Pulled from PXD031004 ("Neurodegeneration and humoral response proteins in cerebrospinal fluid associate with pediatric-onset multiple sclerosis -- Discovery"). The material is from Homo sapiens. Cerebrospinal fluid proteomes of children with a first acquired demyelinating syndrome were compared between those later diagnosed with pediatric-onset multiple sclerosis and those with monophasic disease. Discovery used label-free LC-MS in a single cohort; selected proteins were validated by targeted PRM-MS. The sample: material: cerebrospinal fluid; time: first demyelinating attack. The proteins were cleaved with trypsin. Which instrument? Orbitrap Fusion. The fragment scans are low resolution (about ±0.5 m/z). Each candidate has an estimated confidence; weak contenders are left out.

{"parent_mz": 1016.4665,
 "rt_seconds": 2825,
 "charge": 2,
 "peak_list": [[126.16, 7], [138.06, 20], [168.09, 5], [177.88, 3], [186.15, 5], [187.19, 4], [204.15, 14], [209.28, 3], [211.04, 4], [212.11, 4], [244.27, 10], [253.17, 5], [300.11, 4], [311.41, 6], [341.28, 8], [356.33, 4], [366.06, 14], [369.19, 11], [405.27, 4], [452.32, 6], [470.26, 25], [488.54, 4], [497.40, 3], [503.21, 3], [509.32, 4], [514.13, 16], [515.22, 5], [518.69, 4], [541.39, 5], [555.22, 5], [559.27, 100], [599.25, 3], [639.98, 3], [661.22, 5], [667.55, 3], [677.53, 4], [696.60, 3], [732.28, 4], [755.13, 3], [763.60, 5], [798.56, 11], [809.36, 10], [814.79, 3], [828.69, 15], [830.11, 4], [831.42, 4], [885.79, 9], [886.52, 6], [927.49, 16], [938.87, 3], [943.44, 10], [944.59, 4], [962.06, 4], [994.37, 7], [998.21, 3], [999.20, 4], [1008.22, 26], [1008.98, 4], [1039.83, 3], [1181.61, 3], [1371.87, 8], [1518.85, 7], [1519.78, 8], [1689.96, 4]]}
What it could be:
1) LVRPEVDVMC[Carbamidomethyl]TAFHDNE 99%
Mods: carbamidomethylation on C10; Precursor error: -0.3 ppm; Matched intensity: 23%; Protein: Albumin (ALB, P02768); Species: Homo sapiens; Precursor neutral mass: 2030.918 Da; Termini: one end was not made by the enzyme; Order not fixed by the main ion series: L1-R3, P4-D7, V8-T11
Fragment assignments: 514.13: y4, 661.22: y5, 732.28: y6, 369.19: b3, 809.36: b7, 828.69: b14++, 885.79: b15++, 943.44: b16++, 1181.61: b10-H2O, 341.28: a3, 1008.22: p-NH3++, 515.22: y4 13C